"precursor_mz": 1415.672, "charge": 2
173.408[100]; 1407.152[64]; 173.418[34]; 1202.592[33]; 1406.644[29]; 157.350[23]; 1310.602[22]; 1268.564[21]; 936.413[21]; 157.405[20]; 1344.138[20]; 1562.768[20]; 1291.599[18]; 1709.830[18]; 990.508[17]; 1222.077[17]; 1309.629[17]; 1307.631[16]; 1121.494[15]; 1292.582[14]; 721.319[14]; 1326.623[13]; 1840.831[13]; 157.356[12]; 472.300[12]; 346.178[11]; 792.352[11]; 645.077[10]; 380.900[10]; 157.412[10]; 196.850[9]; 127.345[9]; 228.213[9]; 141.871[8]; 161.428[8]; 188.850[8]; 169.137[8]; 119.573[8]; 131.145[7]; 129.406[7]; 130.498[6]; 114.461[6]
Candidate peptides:
1. SGPFGQIFRPDNFVFGQSGAGNNW(diox)AK	35%
Observed mass: 2829.329 Da
Annotated peaks: parent-NH3²⁺ 1407.15, b11 1202.59, parent-H2O²⁺ 1406.64, y12 1268.56, y9 936.41, b14 1562.77, b15 1709.83, b9 990.51, y11 1121.49, y6 721.32, y17 1840.83, y7 792.35

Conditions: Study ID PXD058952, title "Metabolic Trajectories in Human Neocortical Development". The sample material stems from Homo sapiens. Proteins were cut into peptides with trypsin. Spectra were acquired by HCD fragmentation; the instrument was Orbitrap Fusion.